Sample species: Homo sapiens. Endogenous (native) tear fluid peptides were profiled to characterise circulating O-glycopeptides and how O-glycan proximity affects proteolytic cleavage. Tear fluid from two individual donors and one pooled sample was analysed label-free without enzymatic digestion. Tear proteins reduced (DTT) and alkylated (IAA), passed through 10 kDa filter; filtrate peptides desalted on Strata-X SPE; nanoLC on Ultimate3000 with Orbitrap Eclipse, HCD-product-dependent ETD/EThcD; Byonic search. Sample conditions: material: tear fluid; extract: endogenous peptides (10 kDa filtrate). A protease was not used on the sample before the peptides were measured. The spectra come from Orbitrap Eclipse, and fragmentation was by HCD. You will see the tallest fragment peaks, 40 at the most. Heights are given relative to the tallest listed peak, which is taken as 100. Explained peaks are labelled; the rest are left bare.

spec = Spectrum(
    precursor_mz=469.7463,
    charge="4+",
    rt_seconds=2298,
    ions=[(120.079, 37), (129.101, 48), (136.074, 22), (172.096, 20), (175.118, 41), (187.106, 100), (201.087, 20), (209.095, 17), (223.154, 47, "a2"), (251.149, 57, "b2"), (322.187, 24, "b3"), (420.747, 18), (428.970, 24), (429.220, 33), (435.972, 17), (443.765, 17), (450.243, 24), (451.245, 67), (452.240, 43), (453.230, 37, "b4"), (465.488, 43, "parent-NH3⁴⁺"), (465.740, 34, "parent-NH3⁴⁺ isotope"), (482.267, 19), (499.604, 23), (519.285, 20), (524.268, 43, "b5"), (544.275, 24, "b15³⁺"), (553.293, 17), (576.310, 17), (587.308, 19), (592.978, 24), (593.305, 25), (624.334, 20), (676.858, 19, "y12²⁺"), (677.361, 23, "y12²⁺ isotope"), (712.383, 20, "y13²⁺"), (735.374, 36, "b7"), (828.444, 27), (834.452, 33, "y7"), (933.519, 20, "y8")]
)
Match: HLAMAPNHAVVSRMDKV
Certainty: almost certain
PTMs: none
Theoretical neutral mass: 1874.9607 Da
Error: -2.5 ppm
Backbone bonds with an ion: 8 of 16
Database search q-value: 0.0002
Protein: Lactotransferrin (LTF, P02788)
Position in protein: 609-625
Species: Homo sapiens
Residues whose order the peaks leave open: H1-L2, P6-N7, H8-A9, V11-D15, K16-V17